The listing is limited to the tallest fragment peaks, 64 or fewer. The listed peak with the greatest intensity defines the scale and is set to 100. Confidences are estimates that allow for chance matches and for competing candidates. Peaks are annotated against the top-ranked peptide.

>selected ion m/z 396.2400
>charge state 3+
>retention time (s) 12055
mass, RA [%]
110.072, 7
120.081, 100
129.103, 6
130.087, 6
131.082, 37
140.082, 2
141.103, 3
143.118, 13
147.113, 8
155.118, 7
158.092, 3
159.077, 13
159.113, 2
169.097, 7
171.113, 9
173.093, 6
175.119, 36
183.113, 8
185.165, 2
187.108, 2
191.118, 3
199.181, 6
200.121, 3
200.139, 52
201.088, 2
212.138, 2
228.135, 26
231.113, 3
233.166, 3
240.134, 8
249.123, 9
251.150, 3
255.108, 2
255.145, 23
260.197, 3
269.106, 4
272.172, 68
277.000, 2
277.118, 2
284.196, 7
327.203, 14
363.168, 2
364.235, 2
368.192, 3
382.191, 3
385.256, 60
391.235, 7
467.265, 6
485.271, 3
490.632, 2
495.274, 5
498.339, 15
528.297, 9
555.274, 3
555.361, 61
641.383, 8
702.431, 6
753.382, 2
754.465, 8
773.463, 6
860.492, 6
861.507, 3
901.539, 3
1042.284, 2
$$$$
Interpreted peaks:
ion	m/z
y(1) +R	175.119
y(2) +P	272.172
y(3) +I	385.256
y(4) +I	498.339
y(5) +G	555.361
y(6) +F	702.431
y(7) +A	773.463
y(8) +S	860.492
b(2) +NI	228.135
b(3) +V	327.203
b(5) +SA	485.271
y(1)-NH3	158.092
y(2)-NH3	255.145
b(5)-H2O	467.265
a(2)	200.139
int. SA-CO	131.082
int. GI-CO	143.118
int. SA	159.077
int. VS-CO	159.113
int. VS-H2O	169.097
int. GI	171.113
int. VS	187.108
int. GII	284.196
int. SAFG	363.168
imm F	120.081
Peptide: NIVSAFGIIPR
Probability: 90%
Modifications: none
Monoisotopic mass: 1185.6870 Da
Share of listed intensity explained: 77%
Protein's organism: Homo sapiens

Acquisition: Taxon: Homo sapiens. Sample details: strain: HEK293T; material: cells; method: Q Exactive, data-dependent MS/MS. Proteolysis: trypsin. These are HCD spectra.